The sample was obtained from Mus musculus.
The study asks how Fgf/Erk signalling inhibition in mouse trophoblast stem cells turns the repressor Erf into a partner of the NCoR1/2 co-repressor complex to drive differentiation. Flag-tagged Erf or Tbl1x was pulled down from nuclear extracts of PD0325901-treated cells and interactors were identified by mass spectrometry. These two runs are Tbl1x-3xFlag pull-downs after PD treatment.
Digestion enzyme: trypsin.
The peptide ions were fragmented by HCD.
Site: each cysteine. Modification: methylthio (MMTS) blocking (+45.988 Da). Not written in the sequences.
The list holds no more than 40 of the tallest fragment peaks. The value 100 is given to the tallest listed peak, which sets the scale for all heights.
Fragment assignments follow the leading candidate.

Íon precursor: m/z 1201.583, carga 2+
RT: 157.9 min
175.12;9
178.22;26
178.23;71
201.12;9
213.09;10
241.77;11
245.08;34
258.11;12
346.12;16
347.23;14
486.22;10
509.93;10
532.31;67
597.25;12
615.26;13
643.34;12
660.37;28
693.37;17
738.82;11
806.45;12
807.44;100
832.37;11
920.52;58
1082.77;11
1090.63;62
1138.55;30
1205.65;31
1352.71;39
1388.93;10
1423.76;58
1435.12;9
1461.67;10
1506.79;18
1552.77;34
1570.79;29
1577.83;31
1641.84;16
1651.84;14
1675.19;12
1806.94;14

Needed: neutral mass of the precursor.
2401.151 Da, the result of (m/z minus 1.00728) times 2.

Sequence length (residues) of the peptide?
Residue count: 22.

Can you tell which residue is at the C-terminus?
It is lysine (K).

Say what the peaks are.
y(3)+ +SLK 347.23; y(5)+ +GQ 532.31; y(6)+ +Q 660.37; y(7)+ +F 807.44; y(8)+ +I 920.52; y(10)+ +GI 1090.63; y(11)+ +D 1205.65; y(13)+ +AF 1423.76; y(14)+ +M(+15.99) 1570.79; y(15)+ +A 1641.84; b(8)+ 832.37; y(6)-NH3+ 643.34; y(14)-CH4SO+ 1506.79; y(14)-H2O+ 1552.77; y(15)-CH4SO+ 1577.83; y(17)-CH4SO+ 1806.94; b(6)-H2O+ 615.26; int(SL) 201.12; int(DE) 245.08; int(DET) 346.12

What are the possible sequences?
#1 SVDETTQAM(+15.99)AFDGIIFQGQSLK (prob. 99%)

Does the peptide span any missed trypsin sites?
None.

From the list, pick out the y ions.
y3, y5, y6, y7, y8, y10, y11, y13, y14 and y15.

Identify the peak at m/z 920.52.
Peak at m/z 920.52, assigned y(8)+: the last 8 residues (IFQGQSLK), charge 1+.